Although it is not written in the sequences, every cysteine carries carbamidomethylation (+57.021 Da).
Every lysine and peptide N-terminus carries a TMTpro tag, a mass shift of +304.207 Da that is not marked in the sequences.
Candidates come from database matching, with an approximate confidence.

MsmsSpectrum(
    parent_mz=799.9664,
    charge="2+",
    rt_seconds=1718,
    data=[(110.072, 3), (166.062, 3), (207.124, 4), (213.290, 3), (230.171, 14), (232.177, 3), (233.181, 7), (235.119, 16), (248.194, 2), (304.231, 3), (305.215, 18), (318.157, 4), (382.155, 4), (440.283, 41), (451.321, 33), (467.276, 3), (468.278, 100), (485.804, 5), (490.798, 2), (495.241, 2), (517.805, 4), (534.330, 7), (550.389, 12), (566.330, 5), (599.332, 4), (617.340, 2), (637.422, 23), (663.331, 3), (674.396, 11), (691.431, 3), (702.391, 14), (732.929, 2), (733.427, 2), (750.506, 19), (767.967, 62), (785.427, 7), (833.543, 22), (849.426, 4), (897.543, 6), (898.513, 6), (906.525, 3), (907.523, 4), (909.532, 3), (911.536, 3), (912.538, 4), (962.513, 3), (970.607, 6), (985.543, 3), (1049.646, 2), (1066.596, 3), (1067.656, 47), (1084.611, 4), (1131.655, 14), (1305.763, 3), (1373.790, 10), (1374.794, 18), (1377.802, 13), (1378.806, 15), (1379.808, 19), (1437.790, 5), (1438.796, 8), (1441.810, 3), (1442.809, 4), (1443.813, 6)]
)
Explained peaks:
m/z 110.072: imm(H)
m/z 207.124: int(PH-CO)
m/z 235.119: int(PH)
m/z 305.215: cleaved tag
m/z 382.155: int(PHM[Oxidation])
m/z 440.283: a1
m/z 451.321: y1
m/z 468.278: b1
m/z 485.804: y6-CH4SO++
m/z 495.241: int(PHM[Oxidation]L)
m/z 517.805: y6++
m/z 534.330: y7-CH4SO++
m/z 550.389: y2
m/z 566.330: y7++
m/z 637.422: y3
m/z 674.396: a3
m/z 702.391: b3
m/z 750.506: y4
m/z 767.967: parent-CH4SO++
m/z 785.427: b4-CH4SO
m/z 833.543: y5-CH4SO
m/z 849.426: b4
m/z 897.543: y5
m/z 898.513: b5-CH4SO
m/z 962.513: b5
m/z 970.607: y6-CH4SO
m/z 985.543: b6-CH4SO
m/z 1067.656: y7-CH4SO
m/z 1084.611: b7-CH4SO
m/z 1131.655: y7
Candidate peptides:
* YPHM[Oxidation]LSVK [0.99]
Formula: C61[13C]14H121N13[15N]4O18S
Calculated monoisotopic mass: 1597.9147 Da
Precursor error: +2.2 ppm
Explained intensity: 73%
Backbone bonds with an ion: 7 of 7
Protein match: U6 snRNA-associated Sm-like protein LSm2 (LSM2, Q9Y333)
Protein positions: 51-58
Observed mass: 1597.918 Da

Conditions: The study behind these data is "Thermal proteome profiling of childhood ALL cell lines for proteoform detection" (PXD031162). Derived from Homo sapiens. Recorded for this sample: material: cells; health: childhood B cell precursor acute lymphoblastic leukemia; extract: soluble protein after heat treatment; fraction: 57. Digestion enzyme: trypsin. Instrument: Q Exactive HF, HCD.